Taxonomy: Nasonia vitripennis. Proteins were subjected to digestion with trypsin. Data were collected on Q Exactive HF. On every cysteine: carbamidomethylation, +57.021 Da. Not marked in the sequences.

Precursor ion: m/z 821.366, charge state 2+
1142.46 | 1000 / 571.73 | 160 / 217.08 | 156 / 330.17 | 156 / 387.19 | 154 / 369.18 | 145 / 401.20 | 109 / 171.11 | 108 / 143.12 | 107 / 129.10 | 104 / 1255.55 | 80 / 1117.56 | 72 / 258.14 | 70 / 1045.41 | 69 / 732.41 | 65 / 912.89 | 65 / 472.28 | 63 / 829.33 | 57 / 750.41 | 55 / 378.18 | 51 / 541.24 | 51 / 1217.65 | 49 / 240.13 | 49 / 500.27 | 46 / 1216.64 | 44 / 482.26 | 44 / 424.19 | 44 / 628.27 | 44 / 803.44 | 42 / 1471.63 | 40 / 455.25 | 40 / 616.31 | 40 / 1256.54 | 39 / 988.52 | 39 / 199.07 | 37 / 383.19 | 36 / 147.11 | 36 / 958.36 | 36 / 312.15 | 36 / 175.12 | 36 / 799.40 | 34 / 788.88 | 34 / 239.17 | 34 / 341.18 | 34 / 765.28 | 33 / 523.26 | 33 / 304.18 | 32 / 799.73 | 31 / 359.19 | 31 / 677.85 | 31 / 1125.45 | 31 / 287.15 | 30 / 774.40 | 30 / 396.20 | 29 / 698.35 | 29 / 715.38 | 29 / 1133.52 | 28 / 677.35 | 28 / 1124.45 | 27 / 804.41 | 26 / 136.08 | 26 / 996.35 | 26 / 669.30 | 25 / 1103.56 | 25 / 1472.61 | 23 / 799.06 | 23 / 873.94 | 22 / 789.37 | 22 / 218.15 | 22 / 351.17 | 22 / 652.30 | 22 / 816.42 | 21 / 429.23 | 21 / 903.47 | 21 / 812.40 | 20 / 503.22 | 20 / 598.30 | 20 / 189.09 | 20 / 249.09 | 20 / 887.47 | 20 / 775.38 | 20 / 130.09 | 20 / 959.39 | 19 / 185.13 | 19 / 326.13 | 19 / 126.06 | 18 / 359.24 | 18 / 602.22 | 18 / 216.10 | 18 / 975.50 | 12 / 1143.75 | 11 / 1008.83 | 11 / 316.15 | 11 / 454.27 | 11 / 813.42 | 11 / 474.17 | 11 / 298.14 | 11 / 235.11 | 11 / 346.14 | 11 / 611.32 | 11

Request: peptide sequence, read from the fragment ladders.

The precursor appears at m/z 821.366 with charge 2+; its neutral mass is 1640.717 Da.

y series, C-terminal end first, starting from the mass of water plus a proton (19.018):
y1 147.11: +128.09 = K
y2 218.15: +71.04 = A
y3 378.18: +160.03 = C(+57.02)
y4 541.24: +163.06 = Y
y5 669.30: +128.06 = Q
y6 829.33: +160.03 = C(+57.02)
y8 1045.41: +216.08 = a gap, perhaps D + T, or E + S
y9 1142.46: +97.05 = P
y10 1255.55: +113.09 = L/I
y12 1471.63: +216.08 = a gap, perhaps D + T, or E + S
Step from the final y ion to the whole peptide (MH+): 170.09 = a gap, perhaps A + V, or G + L/I

Here is the b series, read from the N-terminus and starting from a proton (1.007):
b2 171.11: +170.10 = a gap, perhaps A + V, or G + L/I
b3 258.14: +87.03 = S
b4 387.19: +129.05 = E
b5 500.27: +113.08 = L/I

The steps fix [170.10 Da]SELP[216.08 Da]CQYCAK, where a mass stands for residues that they leave open. L = Leu or Ile.

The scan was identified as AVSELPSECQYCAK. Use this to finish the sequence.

AV weighs 170.106, for the gap of 170.10.
SE weighs 216.075, for the gap of 216.08.
Total: 1640.717 Da calculated, 1640.717 Da from the precursor.

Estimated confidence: very high
Assigned peaks:
mz,ion
129.10,y1-18
130.09,y1-17
136.08,immonium Y
143.12,a2
147.11,y1
171.11,b2
189.09,internal-SE-28
199.07,internal-SE-18
217.08,internal-SE
218.15,y2
240.13,b3-18
258.14,b3
298.14,internal-VSE-18
312.15,internal-SEL-18
316.15,internal-VSE
330.17,internal-SEL
359.19,a4
369.18,b4-18
378.18,y3
387.19,b4
429.23,internal-VSEL
472.28,a5
474.17,internal-PSEC
482.26,b5-18
500.27,b5
541.24,y4
571.73,y9^2
602.22,internal-PSECQ
628.27,y10^2
669.30,y5
829.33,y6
1045.41,y8
1124.45,y9-18
1125.45,y9-18 iso1
1142.46,y9
1255.55,y10
1471.63,y12
Probable co-eluting peptide: TNAHVETLYHDIAR (2+, m/z 820.41): y1 175.12, b2 216.10, y3 359.24, b4 424.19, b5 523.26, y5 611.32, y7 887.47, y8 988.52, y9 1117.56